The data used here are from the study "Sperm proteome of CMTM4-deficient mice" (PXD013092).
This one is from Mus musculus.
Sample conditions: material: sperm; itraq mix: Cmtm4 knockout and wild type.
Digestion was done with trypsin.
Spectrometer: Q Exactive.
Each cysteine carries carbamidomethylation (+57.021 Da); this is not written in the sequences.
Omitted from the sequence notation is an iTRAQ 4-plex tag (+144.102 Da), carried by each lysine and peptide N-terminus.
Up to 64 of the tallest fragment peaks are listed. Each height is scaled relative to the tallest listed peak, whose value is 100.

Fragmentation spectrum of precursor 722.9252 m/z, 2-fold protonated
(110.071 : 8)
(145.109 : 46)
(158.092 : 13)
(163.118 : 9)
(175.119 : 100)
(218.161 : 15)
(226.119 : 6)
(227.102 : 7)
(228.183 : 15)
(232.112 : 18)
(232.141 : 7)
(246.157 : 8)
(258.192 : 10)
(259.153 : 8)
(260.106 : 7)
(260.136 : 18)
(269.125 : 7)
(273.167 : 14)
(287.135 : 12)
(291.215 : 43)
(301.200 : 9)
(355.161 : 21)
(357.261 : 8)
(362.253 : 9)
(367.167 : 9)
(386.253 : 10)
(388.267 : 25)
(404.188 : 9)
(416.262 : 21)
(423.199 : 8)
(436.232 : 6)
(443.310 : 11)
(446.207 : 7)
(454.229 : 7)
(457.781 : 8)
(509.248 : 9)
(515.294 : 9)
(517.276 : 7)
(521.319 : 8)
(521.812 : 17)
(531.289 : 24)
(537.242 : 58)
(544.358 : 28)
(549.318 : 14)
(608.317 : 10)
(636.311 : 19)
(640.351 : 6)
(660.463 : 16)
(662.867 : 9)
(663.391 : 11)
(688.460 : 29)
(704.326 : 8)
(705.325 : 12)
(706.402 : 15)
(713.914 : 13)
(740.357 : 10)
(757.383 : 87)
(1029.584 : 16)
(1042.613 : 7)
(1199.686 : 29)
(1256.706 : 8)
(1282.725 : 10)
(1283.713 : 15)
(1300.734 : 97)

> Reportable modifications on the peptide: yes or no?
No, none.

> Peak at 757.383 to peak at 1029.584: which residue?
The spacing comes out at 272.201. That corresponds to lysine (K) with an iTRAQ 4-plex tag, residue mass 272.197.

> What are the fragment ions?
y1 175.119
y6 757.383
intact tag 145.109
b4 688.460
y9 1199.686
a3 388.267
y4 531.289
b3 416.262
internal-PEQ 355.161
b7^2 521.812
a4 660.463
y7 1029.584
a1 218.161
y1-17 158.092
prec-18^2 713.914
y2-17 287.135
internal-GLK 443.310
y6-17 740.357
y7^2 515.294
b1 246.157
b6^2 457.781
b7 1042.613
internal-PEQV 454.229

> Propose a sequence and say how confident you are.
TGLKPEQVER (prob. 98%)